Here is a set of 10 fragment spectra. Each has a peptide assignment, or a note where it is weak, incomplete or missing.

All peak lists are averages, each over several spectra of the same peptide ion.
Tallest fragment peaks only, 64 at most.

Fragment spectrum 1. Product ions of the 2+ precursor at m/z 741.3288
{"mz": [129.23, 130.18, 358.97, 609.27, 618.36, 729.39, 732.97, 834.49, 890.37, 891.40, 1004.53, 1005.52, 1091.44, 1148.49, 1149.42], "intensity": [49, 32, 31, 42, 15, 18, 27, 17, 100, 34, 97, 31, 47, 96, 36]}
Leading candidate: FGEGSNGDELDVSR - fairly high
Peak identities: 890.37 [y8]; 891.40 [y8 M+1]; 1004.53 [y9]; 1005.52 [y9 M+1]; 1091.44 [y10]; 1148.49 [y11]; 1149.42 [y11 M+1]

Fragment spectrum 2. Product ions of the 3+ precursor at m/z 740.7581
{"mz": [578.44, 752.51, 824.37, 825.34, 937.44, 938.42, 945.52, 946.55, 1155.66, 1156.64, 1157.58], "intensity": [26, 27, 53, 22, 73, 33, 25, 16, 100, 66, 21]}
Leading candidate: HSLDAQTALKPLIDLALSVSK - fairly high
Peak identities: 578.44 [y11²⁺]; 752.51 [b14²⁺]; 824.37 [b8]; 825.34 [b8 M+1]; 937.44 [b9]; 938.42 [b9 M+1]; 945.52 [y9]; 946.55 [y9 M+1]; 1155.66 [y11]; 1156.64 [y11 M+1]

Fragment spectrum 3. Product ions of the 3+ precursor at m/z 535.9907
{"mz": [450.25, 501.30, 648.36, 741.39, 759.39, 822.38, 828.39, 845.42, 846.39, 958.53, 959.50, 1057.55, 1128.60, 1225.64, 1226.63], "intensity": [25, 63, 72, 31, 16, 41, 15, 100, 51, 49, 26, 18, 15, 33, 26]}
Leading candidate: GLLPPAVLSQELQIK - fairly high
Peak identities: 450.25 [a5]; 501.30 [y4]; 648.36 [b7]; 741.39 [y6-NH3]; 828.39 [y7-NH3]; 845.42 [y7]; 846.39 [y7 M+1]; 958.53 [y8]; 959.50 [y8 M+1]; 1057.55 [y9]; 1128.60 [y10]; 1225.64 [y11]; 1226.63 [y11 M+1]

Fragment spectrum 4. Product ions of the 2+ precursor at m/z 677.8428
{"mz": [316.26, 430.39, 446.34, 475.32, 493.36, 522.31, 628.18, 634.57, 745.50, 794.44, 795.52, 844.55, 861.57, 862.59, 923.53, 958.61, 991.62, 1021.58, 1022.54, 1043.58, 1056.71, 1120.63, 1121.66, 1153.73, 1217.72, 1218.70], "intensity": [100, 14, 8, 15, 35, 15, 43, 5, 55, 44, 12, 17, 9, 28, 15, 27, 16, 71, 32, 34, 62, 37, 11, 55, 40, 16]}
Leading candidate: HPVVQSDVQAM(ox)K - fairly high
Peak identities: 316.26 [b3-H2O]; 475.32 [y4-H2O]; 493.36 [y4]; 522.31 [b10-H2O²⁺]; 745.50 [b7-H2O]; 794.44 [y7]; 795.52 [y7 M+1]; 844.55 [b8-H2O]; 862.59 [b8]; 1021.58 [y9]; 1022.54 [y9 M+1]; 1043.58 [b10-H2O]; 1120.63 [y10]; 1121.66 [y10 M+1]; 1217.72 [y11]; 1218.70 [y11 M+1]

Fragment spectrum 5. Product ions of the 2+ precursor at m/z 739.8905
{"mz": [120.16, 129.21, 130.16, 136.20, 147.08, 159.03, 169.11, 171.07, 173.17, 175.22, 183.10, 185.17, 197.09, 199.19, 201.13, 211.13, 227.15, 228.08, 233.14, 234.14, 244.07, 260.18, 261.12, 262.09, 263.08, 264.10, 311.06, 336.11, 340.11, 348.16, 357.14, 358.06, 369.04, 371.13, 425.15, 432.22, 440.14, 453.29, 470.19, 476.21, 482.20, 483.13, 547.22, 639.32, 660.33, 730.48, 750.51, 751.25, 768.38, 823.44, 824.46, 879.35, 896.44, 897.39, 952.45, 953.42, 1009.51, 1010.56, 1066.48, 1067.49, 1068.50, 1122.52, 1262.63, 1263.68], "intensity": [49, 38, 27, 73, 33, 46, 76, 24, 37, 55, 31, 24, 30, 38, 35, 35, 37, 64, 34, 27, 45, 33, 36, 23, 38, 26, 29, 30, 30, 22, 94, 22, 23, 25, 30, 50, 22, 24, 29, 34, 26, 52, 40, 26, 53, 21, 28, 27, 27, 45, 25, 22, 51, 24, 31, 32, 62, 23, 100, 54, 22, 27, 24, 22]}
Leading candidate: INELIQEYTDLK - high
Peak identities: 136.20 [imm Y]; 147.08 [y1]; 211.13 [b2-NH3]; 228.08 [b2]; 260.18 [y2]; 340.11 [b3-NH3]; 357.14 [b3]; 358.06 [b3 M+1]; 453.29 [b4-NH3]; 470.19 [b4]; 476.21 [y4]; 639.32 [y5]; 751.25 [y6-NH3]; 768.38 [y6]; 879.35 [y7-NH3]; 896.44 [y7]; 897.39 [y7 M+1]; 1009.51 [y8]; 1010.56 [y8 M+1]; 1122.52 [y9]

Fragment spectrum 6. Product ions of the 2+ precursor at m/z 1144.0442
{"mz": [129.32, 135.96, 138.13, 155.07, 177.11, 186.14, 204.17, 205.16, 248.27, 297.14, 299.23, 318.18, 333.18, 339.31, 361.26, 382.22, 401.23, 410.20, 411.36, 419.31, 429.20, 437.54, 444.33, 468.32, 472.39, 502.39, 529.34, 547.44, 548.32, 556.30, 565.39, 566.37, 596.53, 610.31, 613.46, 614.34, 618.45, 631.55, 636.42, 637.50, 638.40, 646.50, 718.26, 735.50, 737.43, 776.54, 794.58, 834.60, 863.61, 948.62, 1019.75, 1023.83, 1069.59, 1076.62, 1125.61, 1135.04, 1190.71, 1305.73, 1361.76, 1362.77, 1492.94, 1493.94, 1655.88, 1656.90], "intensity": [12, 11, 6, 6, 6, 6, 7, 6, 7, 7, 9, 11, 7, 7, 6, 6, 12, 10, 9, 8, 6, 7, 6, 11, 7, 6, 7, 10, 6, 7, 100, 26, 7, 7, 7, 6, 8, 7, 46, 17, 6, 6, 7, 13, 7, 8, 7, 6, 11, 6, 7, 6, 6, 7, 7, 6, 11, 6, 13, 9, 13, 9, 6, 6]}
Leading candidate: GFQQGLYMGN(deam)GGGANVVAPGYTK - high
Peak identities: 129.32 [y1-H2O]; 177.11 [a2]; 205.16 [b2]; 248.27 [y2]; 333.18 [b3]; 411.36 [y3]; 444.33 [b4-NH3]; 468.32 [y4]; 547.44 [y5-H2O]; 565.39 [y5]; 566.37 [y5 M+1]; 613.46 [b6-H2O]; 618.45 [y6-H2O]; 631.55 [b6]; 636.42 [y6]; 637.50 [y6 M+1]; 735.50 [y7]; 776.54 [b7-H2O]; 794.58 [b7]; 834.60 [y8]; 948.62 [y9]; 1019.75 [y10]; 1069.59 [a10]; 1076.62 [y11]; 1135.04 [p-H2O²⁺]; 1190.71 [y13]; 1305.73 [y14]; 1362.77 [y15]

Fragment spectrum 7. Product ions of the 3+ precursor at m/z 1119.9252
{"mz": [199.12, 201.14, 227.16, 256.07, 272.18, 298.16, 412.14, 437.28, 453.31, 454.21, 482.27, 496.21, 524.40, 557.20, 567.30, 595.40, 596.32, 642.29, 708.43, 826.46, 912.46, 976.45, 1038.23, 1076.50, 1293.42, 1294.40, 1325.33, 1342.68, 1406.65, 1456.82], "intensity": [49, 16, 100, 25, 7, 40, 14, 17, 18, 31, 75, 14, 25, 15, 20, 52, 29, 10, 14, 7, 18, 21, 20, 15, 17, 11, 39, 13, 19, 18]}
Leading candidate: ILLLAALSEGTTVVDNLLN(deam)SEDVHYM(ox)LGALR - low; alternatively ILLLAALSEGTTVVDN(deam)LLNSEDVHYM(ox)LGALR - very low
Localization is not certain.
Peak identities (best match): 199.12 [a2]; 227.16 [b2]; 298.16 [b6²⁺]; 453.31 [b4]; 524.40 [b5]; 595.40 [b6]; 708.43 [b7]; 976.45 [y8]; 1325.33 [y24²⁺]; 1406.65 [y12]

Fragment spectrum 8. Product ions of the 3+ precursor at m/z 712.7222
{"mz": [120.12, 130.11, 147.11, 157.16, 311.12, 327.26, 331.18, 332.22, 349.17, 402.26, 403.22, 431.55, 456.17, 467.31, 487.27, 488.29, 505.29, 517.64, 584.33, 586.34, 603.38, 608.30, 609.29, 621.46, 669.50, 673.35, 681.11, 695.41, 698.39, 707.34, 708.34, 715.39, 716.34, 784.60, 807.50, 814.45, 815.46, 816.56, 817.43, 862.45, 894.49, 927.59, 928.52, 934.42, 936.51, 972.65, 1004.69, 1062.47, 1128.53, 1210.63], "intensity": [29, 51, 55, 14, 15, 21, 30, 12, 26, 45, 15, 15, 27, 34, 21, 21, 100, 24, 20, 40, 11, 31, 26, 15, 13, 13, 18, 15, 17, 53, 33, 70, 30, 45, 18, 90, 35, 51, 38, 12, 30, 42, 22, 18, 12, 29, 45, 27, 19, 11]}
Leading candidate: KPAAHPPYAEM(ox)IVEAIAALK - high
Peak identities: 147.11 [y1]; 331.18 [y3]; 402.26 [y4]; 403.22 [y4 M+1]; 431.55 [b8²⁺]; 467.31 [b9²⁺]; 487.27 [b5-H2O]; 505.29 [b5]; 517.64 [b14³⁺]; 584.33 [b6-H2O]; 586.34 [y6]; 698.39 [y7-NH3]; 715.39 [y7]; 716.34 [y7 M+1]; 807.50 [y15-H2O²⁺]; 814.45 [y8]; 815.46 [y8 M+1]; 816.56 [y15²⁺]; 862.45 [b8]; 894.49 [b17-H2O²⁺]; 927.59 [y9]; 928.52 [y9 M+1]; 1004.69 [y19²⁺]; 1062.47 [b10]

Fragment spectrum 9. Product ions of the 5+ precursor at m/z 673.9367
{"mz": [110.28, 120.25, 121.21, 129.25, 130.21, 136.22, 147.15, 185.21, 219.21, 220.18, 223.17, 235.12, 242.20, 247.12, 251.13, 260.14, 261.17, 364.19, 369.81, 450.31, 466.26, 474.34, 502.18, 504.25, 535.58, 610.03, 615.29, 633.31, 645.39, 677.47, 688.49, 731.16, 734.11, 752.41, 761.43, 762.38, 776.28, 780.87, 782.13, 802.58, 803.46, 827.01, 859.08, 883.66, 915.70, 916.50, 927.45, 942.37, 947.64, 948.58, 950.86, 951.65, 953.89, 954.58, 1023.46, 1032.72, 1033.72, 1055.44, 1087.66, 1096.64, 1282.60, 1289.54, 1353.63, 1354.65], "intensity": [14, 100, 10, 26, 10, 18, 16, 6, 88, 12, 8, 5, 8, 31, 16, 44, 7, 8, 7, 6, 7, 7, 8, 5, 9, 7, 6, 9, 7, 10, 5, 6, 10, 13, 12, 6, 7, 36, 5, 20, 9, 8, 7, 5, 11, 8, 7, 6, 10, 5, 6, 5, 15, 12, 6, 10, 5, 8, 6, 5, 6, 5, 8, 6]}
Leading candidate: FVLSAGHGC(cam)MLQ(deam)YALLHLAGYDSVKEEDLK - high
Peak identities: 110.28 [imm H]; 120.25 [imm F]; 136.22 [imm Y]; 147.15 [y1]; 219.21 [a2]; 242.20 [y2-H2O]; 247.12 [b2]; 260.14 [y2]; 474.34 [y8²⁺]; 504.25 [y4]; 615.29 [y5-H2O]; 633.31 [y5]; 677.47 [y12²⁺]; 734.11 [y13²⁺]; 752.41 [b8-NH3]; 761.43 [y6]; 762.38 [y6 M+1]; 802.58 [y14²⁺]; 859.08 [y15²⁺]; 915.70 [y16²⁺]; 947.64 [y8]; 948.58 [y8 M+1]; 1032.72 [y18²⁺]; 1282.60 [y11]; 1353.63 [y12]; 1354.65 [y12 M+1]

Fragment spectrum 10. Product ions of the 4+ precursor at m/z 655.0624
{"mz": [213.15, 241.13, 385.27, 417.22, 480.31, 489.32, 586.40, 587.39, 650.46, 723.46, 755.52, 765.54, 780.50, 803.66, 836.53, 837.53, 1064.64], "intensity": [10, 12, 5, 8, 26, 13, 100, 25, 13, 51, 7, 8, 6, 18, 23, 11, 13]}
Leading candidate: GHWVLGNTEEEDSVDLLHPDGAAR - fairly high
Peak identities: 480.31 [b4]; 489.32 [y5]; 586.40 [y6]; 587.39 [y6 M+1]; 650.46 [b6]; 723.46 [y7]; 803.66 [y15-H2O²⁺]; 836.53 [y8]; 1064.64 [y10]

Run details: Organism(s): Zea mays. The peptide ions were fragmented by HCD. Expect fragment mass errors of up to 0.5 m/z.